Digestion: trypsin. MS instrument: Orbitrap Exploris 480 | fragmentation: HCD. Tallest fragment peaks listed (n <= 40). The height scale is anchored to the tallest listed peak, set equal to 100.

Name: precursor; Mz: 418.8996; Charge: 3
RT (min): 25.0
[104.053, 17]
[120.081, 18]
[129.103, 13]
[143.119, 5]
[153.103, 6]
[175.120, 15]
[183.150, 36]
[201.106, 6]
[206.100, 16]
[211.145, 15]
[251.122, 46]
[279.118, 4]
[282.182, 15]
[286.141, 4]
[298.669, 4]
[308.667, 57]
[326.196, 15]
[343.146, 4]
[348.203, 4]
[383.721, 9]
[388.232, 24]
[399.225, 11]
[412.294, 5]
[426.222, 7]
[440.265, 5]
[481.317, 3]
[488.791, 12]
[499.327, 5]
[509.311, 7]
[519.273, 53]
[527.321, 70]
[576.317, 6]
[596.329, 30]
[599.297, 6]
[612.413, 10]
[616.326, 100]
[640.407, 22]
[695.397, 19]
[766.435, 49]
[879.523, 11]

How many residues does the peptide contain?
Its length is 11 residues.

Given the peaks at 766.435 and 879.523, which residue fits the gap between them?
The gap is 113.088, which matches leucine or isoleucine (L/I), residue mass 113.084.

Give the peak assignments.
[(175.120, "y1"), (426.222, "y3"), (596.329, "y5"), (298.669, "y5^2"), (695.397, "y6"), (348.203, "y6^2"), (766.435, "y7"), (383.721, "y7^2"), (879.523, "y8"), (440.265, "y8^2"), (488.791, "y9^2"), (326.196, "y9^3"), (279.118, "b2"), (251.122, "a2"), (282.182, "internal-PIA"), (104.053, "immonium M"), (120.081, "immonium F")]

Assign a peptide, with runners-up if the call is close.
- MFPIAVGLNHR	0.99
Likely interfering peptide: KLGLDIPMNVR [z=3] - y3 388.232, b4 412.294, y4 519.273, b5 527.321, y5 616.326, b6 640.407